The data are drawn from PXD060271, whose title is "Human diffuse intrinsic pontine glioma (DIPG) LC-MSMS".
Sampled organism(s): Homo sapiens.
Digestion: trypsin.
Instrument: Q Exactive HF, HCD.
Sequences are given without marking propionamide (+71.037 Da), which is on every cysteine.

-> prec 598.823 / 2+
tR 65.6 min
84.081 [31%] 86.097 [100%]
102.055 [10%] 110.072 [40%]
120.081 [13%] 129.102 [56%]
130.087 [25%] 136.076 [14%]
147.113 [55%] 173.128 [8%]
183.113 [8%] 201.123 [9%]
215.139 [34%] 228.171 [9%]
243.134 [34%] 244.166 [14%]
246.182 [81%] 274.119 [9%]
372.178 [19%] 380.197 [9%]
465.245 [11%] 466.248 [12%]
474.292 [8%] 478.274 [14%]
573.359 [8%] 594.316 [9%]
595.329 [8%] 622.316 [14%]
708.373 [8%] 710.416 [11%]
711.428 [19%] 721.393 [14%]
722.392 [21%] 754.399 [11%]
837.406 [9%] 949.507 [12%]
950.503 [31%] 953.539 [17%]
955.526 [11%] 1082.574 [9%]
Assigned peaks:
147.11	y1
754.40	y6
201.12	b2
129.10	y1-H2O
130.09	y1-NH3
183.11	b2-H2O
173.13	a2
84.08	immonium K-NH3
86.10	immonium L/I
102.06	immonium E
110.07	immonium H
Sequence: LSELGWLHNK
Confidence in the match: more likely than not, 70%
Other candidates: NETDLQLHVK (less likely, 5%); none of these (less likely, 25%)